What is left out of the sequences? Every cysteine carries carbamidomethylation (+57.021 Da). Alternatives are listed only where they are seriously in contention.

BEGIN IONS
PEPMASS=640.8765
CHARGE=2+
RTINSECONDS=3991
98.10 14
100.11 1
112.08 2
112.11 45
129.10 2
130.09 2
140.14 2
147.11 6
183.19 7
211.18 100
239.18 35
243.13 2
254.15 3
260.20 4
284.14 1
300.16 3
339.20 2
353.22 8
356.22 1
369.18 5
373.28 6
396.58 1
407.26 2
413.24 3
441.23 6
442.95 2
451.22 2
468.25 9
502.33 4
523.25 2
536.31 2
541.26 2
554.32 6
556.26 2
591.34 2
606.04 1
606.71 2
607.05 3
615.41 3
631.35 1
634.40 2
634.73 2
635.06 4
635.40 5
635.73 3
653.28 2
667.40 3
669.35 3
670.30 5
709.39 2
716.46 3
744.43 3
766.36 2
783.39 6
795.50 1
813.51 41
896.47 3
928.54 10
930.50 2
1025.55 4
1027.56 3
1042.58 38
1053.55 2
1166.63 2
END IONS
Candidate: [+26.0157]-VLNDPTLELLK
Posterior probability: 40%
Other possibilities: none in contention
Identified fragments: 211.18 a2, 813.51 y7, 1042.58 y9, 239.18 b2, 98.10 a1, 928.54 y8, 468.25 b4, 353.22 b3, 147.11 y1, 554.32 internal PTLEL, 441.23 internal PTLE, 373.28 y3, 1025.55 y9-NH3, 502.33 y4, 260.20 y2, 615.41 y5, 667.40 internal PTLELL, 716.46 y6, 130.09 y1-NH3, 129.10 y1-H2O, 407.26 y7^2, 243.13 internal LE, 451.22 b4-NH3, 356.22 internal LEL, 795.50 y7-H2O

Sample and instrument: The sample derives from Synechocystis sp. PCC 6803 substr. GT-I. Recorded for this sample: strain: PCC 6803 substrain GT-I; material: cells; medium: BG-11; setting: turbidostat photobioreactor, artificial day-night light regime, 7% CO2. Protease used: trypsin. Tandem mass spectra were obtained on Q Exactive HF by means of HCD fragmentation.